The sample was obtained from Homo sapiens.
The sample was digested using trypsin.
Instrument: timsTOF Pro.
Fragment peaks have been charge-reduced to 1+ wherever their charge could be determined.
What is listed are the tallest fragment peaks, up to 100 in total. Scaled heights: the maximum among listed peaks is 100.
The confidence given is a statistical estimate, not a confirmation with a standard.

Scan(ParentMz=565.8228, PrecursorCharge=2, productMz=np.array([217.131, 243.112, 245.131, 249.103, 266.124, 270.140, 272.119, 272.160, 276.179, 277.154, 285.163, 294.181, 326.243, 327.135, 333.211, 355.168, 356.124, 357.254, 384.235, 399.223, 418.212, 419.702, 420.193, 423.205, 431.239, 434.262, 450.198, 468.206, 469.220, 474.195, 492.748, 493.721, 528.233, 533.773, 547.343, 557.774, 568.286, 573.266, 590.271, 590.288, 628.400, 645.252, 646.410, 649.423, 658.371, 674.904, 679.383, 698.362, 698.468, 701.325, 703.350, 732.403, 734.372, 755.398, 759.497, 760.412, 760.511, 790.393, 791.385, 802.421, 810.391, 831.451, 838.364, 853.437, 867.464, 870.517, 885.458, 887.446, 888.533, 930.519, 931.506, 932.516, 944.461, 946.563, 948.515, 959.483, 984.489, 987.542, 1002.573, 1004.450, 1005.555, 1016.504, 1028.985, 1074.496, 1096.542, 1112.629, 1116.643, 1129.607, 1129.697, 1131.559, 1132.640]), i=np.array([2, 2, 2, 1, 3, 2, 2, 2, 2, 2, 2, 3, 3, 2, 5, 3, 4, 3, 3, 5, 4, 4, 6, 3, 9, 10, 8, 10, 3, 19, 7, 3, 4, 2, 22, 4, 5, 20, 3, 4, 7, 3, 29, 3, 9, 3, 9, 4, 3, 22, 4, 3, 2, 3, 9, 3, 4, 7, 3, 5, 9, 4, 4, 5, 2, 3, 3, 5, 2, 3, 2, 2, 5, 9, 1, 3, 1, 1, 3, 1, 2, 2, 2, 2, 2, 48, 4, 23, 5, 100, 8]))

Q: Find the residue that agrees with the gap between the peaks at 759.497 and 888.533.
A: Gap 129.036: glutamate (E), residue mass 129.043.

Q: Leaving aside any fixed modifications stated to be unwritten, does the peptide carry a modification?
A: No, none.

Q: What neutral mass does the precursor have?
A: The calculation (m/z − 1.00728) × 2 returns 1129.631 Da.

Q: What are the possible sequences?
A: QGGELVITSVK
Confidence: 99%

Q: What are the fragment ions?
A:
646.410  y6
547.343  y5
468.206  b5-NH3
434.262  y4
759.497  y7
679.383  b7-H2O
628.400  y6-H2O
333.211  y3
870.517  y8-H2O
885.458  b9
1002.573  y10
243.112  b3
867.464  b9-H2O
888.533  y8

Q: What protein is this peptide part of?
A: Secreted frizzled-related protein 2 (SFRP2, Q96HF1), residues 264 to 274.

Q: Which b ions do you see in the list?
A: b3 and b9.